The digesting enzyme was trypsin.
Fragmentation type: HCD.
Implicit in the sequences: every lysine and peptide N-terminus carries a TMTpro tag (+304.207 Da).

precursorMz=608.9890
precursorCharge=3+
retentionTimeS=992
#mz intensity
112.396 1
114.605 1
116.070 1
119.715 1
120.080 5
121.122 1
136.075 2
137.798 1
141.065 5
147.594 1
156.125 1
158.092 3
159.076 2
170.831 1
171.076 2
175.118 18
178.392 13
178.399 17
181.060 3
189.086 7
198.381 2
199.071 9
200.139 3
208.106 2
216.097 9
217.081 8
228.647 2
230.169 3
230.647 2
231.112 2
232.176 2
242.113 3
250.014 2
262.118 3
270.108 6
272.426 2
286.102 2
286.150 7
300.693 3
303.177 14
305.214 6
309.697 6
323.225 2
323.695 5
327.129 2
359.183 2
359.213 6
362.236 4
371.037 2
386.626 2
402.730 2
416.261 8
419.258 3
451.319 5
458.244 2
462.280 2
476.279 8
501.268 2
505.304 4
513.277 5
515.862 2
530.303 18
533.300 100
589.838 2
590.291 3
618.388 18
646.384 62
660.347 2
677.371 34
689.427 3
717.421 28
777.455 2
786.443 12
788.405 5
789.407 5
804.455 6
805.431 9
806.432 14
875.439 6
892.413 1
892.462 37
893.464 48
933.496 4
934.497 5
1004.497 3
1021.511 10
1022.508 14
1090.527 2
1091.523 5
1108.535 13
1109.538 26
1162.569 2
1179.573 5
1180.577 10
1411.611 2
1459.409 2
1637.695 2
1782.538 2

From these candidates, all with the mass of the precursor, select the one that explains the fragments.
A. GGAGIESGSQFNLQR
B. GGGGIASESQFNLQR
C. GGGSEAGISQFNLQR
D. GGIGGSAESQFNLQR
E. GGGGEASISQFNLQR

The peptide is GGGGIASESQFNLQR (B). Counting the matched b and y ions gives 10 for A, 19 for B, 11 for C, 15 for D and 12 for E.

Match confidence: 0.99
Explained peaks: 120.08 -> F immonium | 141.07 -> internal AS-H2O | 158.09 -> y1-NH3 | 159.08 -> internal AS | 175.12 -> y1 | 189.09 -> internal SE-CO | 199.07 -> internal SE-H2O | 216.10 -> internal SQ | 217.08 -> internal SE | 262.12 -> internal FN | 286.15 -> y2-NH3 | 303.18 -> y2 | 305.21 -> intact tag | 362.24 -> b1 | 416.26 -> y3 | 419.26 -> b2 | 476.28 -> b3 | 505.30 -> a4 | 513.28 -> y4-NH3 | 530.30 -> y4 | 533.30 -> b4 | 590.29 -> y10++ | 618.39 -> a5 | 646.38 -> b5 | 660.35 -> y5-NH3 | 677.37 -> y5 | 689.43 -> a6 | 717.42 -> b6 | 786.44 -> b7-H2O | 788.41 -> y6-NH3 | 789.41 -> y6-NH3 isotope | 804.46 -> b7 | 805.43 -> y6 | 875.44 -> y7-NH3 | 892.46 -> y7 | 933.50 -> b8 | 934.50 -> b8 isotope | 1021.51 -> y8 | 1090.53 -> y9-H2O | 1108.54 -> y9 | 1179.57 -> y10